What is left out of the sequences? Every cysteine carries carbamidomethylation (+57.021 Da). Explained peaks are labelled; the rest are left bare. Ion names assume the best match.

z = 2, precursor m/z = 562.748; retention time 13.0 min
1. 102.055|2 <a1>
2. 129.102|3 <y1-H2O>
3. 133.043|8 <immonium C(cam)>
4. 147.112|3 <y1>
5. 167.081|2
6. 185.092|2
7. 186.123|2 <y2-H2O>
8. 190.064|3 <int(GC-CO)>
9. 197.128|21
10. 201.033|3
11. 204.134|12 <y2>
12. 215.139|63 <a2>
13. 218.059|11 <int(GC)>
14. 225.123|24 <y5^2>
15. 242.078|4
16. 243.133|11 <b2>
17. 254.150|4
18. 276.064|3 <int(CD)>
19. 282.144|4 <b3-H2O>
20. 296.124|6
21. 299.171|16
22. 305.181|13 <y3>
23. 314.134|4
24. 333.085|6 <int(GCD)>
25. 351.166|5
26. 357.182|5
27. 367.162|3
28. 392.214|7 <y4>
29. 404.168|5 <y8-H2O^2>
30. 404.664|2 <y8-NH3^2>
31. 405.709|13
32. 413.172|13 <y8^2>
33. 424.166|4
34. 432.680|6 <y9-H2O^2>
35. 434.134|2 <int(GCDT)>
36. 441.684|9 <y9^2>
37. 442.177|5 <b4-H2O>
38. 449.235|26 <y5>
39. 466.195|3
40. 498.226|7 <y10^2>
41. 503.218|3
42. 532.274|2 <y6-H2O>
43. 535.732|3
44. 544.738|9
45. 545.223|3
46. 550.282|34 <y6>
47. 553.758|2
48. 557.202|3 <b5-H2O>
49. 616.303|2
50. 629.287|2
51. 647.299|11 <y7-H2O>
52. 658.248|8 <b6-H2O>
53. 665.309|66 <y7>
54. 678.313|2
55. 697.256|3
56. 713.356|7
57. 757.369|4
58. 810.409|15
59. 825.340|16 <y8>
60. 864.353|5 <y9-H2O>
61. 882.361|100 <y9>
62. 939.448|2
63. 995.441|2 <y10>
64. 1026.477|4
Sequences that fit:
1. ELGCDTGSTGK	almost certain
Chemical formula: C43H73N13O20S
Calculated mass: 1123.4816 Da
Backbone bonds with an ion: 10 of 10
Observed mass: 1123.481 Da
Peptide ends: one end was not made by the enzyme

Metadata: Experimental condition: run type: standard; material: synthetic tryptic peptide pool. MS instrument: Orbitrap Fusion ETD | fragmentation: HCD. The peptides are synthetic standards.